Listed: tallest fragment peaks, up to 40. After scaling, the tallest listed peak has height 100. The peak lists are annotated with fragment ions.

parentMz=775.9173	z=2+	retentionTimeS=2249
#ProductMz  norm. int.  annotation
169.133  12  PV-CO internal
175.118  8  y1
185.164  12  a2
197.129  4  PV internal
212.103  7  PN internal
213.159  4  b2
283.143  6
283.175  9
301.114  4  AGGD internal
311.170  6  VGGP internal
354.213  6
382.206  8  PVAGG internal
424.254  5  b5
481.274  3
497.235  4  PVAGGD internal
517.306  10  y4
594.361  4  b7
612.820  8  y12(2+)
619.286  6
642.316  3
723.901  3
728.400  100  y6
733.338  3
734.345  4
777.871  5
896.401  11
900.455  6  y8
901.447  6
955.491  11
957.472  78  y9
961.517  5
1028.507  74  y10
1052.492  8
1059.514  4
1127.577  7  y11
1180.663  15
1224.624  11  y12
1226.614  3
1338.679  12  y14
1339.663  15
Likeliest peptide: LVGGPVAGGDPNQTIR (99%)
PTMs: none; Calculated monoisotopic mass: 1549.8213 Da; Precursor mass error: -0.8 ppm; Explained intensity: 75%; Cleavages seen: 9 of 15; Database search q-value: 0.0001; From protein: Laminin subunit alpha-5 (LAMA5, O15230); Taxon: Homo sapiens; Measured neutral mass: 1549.820 Da; Stretches of unproven order: L1-V2, G9-D10, P11-N12, Q13-I15

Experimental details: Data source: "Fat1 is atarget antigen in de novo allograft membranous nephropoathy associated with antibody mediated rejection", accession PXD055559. This one is from Homo sapiens. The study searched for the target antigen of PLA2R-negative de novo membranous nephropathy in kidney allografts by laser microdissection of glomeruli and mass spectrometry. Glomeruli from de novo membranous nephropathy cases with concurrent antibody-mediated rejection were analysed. The sample: material: kidney allograft glomeruli (laser-microdissected, FFPE). The protein sample was treated with trypsin for digestion. Data were collected on Q Exactive.